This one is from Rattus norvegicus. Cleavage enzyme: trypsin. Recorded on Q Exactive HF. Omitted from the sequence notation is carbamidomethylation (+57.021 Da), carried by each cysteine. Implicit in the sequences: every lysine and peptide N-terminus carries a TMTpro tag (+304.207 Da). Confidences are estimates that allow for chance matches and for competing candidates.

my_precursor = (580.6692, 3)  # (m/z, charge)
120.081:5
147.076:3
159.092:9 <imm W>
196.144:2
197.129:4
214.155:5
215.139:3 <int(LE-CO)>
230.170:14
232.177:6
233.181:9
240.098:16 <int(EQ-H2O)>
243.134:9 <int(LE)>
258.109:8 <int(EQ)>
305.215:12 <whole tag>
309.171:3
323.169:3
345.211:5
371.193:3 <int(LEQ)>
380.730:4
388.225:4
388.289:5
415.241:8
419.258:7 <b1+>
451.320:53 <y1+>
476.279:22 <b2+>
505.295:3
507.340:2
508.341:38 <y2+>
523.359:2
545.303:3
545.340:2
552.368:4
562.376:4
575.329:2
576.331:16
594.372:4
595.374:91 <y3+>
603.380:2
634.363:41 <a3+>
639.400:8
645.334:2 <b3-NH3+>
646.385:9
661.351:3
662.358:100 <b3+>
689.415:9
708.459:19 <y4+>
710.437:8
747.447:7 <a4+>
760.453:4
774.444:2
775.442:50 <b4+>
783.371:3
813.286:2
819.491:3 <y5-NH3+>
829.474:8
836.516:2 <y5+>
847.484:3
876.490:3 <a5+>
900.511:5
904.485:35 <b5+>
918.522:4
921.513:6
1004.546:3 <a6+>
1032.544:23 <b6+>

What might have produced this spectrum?
  NGWLEQISGK: confident, 99%
Looks chimeric with: AEALASAIASTK (3+), giving 505.295 = b2+ | 552.368 = y2+ | 576.331 = b3+ | 639.400 = y3+ | 689.415 = b4+ | 710.437 = y4+ | 760.453 = b5+ | 847.484 = b6+ | 918.522 = b7+